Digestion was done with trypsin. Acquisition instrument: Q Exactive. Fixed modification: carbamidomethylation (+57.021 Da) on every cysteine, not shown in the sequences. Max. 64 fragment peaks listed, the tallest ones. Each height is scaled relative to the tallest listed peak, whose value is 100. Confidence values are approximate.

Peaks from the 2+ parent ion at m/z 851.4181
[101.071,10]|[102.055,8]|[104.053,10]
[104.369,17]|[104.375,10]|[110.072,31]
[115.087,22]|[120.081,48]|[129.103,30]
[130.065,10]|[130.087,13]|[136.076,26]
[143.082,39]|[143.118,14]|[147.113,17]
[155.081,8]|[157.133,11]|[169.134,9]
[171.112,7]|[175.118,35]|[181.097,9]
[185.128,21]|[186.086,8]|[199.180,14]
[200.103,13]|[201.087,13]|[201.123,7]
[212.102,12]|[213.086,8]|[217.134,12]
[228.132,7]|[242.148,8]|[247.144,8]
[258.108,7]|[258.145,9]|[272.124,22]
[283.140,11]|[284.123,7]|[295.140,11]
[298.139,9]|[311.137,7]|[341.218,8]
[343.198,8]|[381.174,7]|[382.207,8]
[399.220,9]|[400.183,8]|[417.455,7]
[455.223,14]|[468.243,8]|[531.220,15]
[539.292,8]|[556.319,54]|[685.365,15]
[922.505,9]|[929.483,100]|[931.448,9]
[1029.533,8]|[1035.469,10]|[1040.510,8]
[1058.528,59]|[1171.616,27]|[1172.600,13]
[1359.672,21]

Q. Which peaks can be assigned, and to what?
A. Q immonium 101.071; E immonium 102.055; M immonium 104.053; a2 115.087; F immonium 120.081; b2 143.082; internal PG 155.081; y1 175.118; internal GQ 186.086; internal AE 201.087; internal QV 228.132; internal EAG 258.108; b3 272.124; internal PGQ 283.140; internal EPG 284.123; internal PGQV 382.207; b5 400.183; b6 531.220; y5-NH3 539.292; y5 556.319; y6 685.365; y8 929.483; y9-H2O 1040.510; y9 1058.528; y10 1171.616; y12 1359.672

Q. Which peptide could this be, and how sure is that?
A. AAEAGMIEPFEPGQVR
Confidence: almost certain
Next best: -

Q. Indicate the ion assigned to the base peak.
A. m/z 929.483: y8, the last 8 residues (PFEPGQVR), charge 1+.

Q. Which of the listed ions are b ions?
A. b2, b3, b5 and b6.